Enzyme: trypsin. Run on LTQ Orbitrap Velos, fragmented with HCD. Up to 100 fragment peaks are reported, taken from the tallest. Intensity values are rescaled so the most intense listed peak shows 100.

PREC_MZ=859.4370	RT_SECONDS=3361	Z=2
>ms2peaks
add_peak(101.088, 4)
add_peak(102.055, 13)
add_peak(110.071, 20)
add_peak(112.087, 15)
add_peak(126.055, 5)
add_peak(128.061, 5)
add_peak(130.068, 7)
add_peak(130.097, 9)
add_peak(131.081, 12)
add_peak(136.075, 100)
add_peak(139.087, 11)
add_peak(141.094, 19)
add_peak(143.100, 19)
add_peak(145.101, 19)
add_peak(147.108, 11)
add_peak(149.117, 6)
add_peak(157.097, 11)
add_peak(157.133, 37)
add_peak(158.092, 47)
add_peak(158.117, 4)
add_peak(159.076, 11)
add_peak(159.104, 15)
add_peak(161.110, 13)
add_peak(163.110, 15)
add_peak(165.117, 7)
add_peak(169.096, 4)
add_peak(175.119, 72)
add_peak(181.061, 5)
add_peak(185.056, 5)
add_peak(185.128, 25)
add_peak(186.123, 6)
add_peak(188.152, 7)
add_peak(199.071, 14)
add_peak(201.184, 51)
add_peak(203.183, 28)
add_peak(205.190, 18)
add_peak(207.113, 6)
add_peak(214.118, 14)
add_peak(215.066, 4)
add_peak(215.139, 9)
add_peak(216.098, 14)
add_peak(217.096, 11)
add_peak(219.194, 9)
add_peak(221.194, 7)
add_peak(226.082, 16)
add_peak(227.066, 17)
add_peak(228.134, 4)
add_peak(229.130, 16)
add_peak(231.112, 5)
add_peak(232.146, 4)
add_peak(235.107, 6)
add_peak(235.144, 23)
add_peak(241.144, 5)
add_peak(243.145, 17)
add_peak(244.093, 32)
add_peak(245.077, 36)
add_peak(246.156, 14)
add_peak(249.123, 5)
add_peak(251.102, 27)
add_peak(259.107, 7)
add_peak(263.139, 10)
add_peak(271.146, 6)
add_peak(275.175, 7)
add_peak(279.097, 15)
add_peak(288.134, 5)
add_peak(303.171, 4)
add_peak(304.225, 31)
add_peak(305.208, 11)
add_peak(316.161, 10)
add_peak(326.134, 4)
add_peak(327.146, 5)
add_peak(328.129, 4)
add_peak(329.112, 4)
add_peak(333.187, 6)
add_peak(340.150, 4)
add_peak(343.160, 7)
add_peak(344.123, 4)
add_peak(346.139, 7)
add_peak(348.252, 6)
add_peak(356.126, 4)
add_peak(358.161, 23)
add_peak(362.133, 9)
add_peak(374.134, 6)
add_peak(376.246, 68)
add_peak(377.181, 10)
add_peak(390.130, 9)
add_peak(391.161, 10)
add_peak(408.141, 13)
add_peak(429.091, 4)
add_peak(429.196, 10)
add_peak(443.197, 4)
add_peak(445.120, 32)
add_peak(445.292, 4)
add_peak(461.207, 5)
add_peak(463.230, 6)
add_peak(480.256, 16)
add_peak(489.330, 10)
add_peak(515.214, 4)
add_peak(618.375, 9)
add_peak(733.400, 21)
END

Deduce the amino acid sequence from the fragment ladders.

Neutral precursor mass: 1716.859 Da, from m/z 859.4370 at charge 2+.

y series, read from the C-terminus, starting from water plus a proton (19.018):
y1 175.119: +156.101 = R
y2 246.156: +71.037 = A
y3 333.187: +87.031 = S
y4 480.256: +147.069 = F
From the final y ion to the whole peptide (MH+): 1237.61 = residues left unassigned

Start at 1.007 (a proton) and follow the b series from the N-terminus:
b1 376.246: +375.239 = A with the terminal +304.21
b2 489.330: +113.084 = L/I
b3 618.375: +129.045 = E
b4 733.400: +115.025 = D

Between the cleavages of b 733.400 and y 480.256, by the precursor mass: 505.22 = residues left unassigned

Result: [+304.2054]-ALED[505.22 Da]FSAR, incomplete where a mass is shown. Each L may be isoleucine.

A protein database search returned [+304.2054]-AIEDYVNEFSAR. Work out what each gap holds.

505.22 = YVNE (calculated 505.217)
Its calculated mass is 1716.863 Da, and the precursor gives 1716.859.

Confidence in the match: 99%
Ion assignments: {"136.075": "immonium Y", "175.119": "y1+", "376.246": "b1+", "158.092": "y1-NH3+", "358.161": "int IED", "733.400": "b4+", "480.256": "y4+", "229.130": "y2-NH3+", "112.087": "immonium R-NH3", "246.156": "y2+", "102.055": "immonium E", "408.141": "int EDY", "305.208": "cleaved tag", "391.161": "int NEF", "489.330": "b2+", "377.181": "int YVN", "316.161": "y3-NH3+", "390.130": "int EDY-H2O", "618.375": "b3+", "343.160": "int VNE", "333.187": "y3+", "348.252": "a1+", "463.230": "y4-NH3+", "340.150": "int IED-H2O"}